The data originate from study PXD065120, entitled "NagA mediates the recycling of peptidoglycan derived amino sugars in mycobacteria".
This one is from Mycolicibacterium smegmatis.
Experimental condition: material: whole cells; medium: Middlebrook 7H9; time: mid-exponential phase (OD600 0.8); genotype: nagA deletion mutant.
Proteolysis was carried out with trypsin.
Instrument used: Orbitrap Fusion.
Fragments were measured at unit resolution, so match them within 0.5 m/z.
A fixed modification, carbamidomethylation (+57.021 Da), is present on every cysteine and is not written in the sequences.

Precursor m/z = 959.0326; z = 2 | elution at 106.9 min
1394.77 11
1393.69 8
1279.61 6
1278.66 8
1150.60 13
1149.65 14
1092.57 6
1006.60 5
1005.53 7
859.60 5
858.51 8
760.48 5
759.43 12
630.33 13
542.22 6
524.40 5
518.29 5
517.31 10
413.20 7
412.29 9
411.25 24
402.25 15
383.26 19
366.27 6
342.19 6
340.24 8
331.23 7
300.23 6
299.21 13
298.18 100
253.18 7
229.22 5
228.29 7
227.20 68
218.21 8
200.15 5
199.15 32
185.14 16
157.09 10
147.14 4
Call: ILALLDEGSFVELDALAK 99%
PTMs: none
Molecular formula: C88H145N19O28
Precursor mass error: +0.0 ppm
Share of listed intensity explained: 77%
Cleavages seen: 16 of 17
Source protein: Propionyl-CoA carboxylase beta chain (MSMEG_1813, A0QTE7)
Location: 56-73
Species: Mycolicibacterium smegmatis
Measured neutral mass: 1916.051 Da
Residues whose order the peaks leave open: none
Assignments:
147.14,y1
218.21,y2
331.23,y3
402.25,y4
517.31,y5
630.33,y6
759.43,y7
858.51,y8
1005.53,y9
1092.57,y10
1149.65,y11
1278.66,y12
1393.69,y13
227.20,b2
298.18,b3
411.25,b4
524.40,b5
199.15,a2
383.26,a4
412.29,b4 isotope
760.48,y7 isotope
859.60,y8 isotope
1006.60,y9 isotope
1150.60,y11 isotope
1279.61,y12 isotope